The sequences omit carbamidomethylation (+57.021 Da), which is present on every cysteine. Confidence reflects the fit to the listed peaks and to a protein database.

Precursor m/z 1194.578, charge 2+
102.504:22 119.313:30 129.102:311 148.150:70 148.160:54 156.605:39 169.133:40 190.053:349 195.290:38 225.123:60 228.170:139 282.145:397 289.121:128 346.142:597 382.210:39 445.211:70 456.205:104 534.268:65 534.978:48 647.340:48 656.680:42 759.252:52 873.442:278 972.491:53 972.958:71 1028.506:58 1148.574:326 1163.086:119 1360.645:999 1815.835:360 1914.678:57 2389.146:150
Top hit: (+42.01)-M(+15.99)VGVKPVGSDPDFQPELSGAGSR - 0.90
PTMs: acetylation on the N-terminus and oxidation on M1
Bonds covered: 10 of 22
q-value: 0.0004
Peaks accounted for:
- 190.053: b(1)
- 225.123: b(2)-CH4SO
- 228.170: int(VK)
- 282.145: b(3)-CH4SO
- 289.121: b(2)
- 346.142: b(3)
- 445.211: b(4)
- 456.205: int(PVGSD)
- 534.268: y(6)
- 647.340: y(7)
- 873.442: y(9)
- 1028.506: b(10)
- 1148.574: y(11)
- 1360.645: y(13)
- 1815.835: y(18)

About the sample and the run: Protease used: trypsin. The mass spectrometer used for acquisition was Orbitrap Fusion Lumos.